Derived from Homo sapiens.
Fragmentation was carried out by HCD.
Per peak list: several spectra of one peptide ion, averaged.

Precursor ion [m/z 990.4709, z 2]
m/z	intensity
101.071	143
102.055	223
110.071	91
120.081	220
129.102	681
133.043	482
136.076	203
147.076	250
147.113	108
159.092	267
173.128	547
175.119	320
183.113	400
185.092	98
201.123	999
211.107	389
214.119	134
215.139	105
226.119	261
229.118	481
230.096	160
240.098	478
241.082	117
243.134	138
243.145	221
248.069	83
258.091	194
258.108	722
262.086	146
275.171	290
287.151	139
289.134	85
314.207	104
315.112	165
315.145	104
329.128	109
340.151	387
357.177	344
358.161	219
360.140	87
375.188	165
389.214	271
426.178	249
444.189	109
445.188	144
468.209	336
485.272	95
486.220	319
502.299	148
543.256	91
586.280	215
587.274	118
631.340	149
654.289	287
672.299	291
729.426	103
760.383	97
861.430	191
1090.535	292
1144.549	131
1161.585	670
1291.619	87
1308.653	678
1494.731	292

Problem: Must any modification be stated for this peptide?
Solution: No, nothing to report.

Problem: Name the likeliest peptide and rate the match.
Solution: EVEQWFATQTEELNKQ [confident, 99%]

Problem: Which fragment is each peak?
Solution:
immonium Q: 101.071
a1: 102.055
immonium F: 120.081
y1: 147.076
immonium W: 159.092
a2: 201.123
b2-H2O: 211.107
int(EL-CO): 215.139
b2: 229.118
int(EQ-H2O): 240.098
int(EL): 243.134
int(NK): 243.145
int(EQ): 258.108
y2: 275.171
int(QW-CO): 287.151
int(QW): 315.145
b3-H2O: 340.151
int(VEQ): 357.177
b3: 358.161
int(TEE): 360.140
y3: 389.214
int(EQW-H2O): 426.178
int(EQW): 444.189
b4-H2O: 468.209
y4-NH3: 485.272
b4: 486.220
y4: 502.299
int(VEQW): 543.256
y5: 631.340
b5-H2O: 654.289
b5: 672.299
y6: 760.383
y7: 861.430
y9: 1090.535
y10-NH3: 1144.549
y10: 1161.585
y11-NH3: 1291.619
y11: 1308.653
y12: 1494.731

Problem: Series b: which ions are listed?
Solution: b2, b3, b4 and b5.

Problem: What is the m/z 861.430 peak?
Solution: The peak at m/z 861.430 belongs to y7, i.e. the last 7 residues (TEELNKQ), charge 1+.